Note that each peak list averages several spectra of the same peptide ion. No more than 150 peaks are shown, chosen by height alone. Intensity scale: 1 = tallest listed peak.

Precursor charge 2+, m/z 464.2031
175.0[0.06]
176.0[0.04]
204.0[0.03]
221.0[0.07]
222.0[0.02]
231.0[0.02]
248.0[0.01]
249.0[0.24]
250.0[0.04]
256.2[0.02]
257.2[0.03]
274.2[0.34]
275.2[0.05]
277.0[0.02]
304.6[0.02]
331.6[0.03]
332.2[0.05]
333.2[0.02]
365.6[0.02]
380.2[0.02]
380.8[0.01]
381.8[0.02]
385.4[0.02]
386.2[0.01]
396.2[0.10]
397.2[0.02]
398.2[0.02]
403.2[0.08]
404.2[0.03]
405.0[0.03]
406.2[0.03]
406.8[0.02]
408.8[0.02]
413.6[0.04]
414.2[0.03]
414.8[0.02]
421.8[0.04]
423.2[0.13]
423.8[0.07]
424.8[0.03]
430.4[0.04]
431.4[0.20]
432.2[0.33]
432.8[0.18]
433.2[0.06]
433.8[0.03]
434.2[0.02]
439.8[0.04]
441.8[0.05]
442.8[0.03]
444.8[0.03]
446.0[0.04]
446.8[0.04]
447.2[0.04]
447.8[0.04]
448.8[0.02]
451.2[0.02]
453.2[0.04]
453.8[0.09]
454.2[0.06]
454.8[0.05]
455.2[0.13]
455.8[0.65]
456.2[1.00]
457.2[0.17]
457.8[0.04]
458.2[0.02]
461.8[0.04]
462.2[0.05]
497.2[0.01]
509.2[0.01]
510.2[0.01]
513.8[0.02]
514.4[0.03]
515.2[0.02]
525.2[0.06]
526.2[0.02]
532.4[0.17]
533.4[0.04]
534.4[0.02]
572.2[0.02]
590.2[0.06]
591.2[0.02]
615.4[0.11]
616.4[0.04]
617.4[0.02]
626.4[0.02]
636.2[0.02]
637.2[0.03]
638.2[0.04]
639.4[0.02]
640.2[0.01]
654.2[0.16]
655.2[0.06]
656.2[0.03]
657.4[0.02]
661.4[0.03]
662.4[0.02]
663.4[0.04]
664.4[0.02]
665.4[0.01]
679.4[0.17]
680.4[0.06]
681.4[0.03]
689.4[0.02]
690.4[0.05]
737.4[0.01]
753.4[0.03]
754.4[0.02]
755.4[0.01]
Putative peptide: Q[Gln->pyro-Glu]HM[Oxidation]EEVR
Estimated confidence: 0.99
Calculated monoisotopic mass: 926.3916 Da; Intensity explained: 25%; Residues whose order the peaks leave open: Q1-H2
Fragment assignments:
249.0  b2+
274.2  y2+
396.2  b3+
397.2  b3+ 13C
403.2  y3+
404.2  y3+ 13C
455.2  p-H2O++
525.2  b4+
526.2  b4+ 13C
532.4  y4+
533.4  y4+ 13C
636.2  b5-H2O+
637.2  b5-NH3+
654.2  b5+
655.2  b5+ 13C
679.4  y5+
680.4  y5+ 13C
753.4  b6+
754.4  b6+ 13C

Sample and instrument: Source species: Danio rerio. Ion dissociation was performed by CID. Low-resolution MS/MS; allow 0.5 m/z on fragment masses.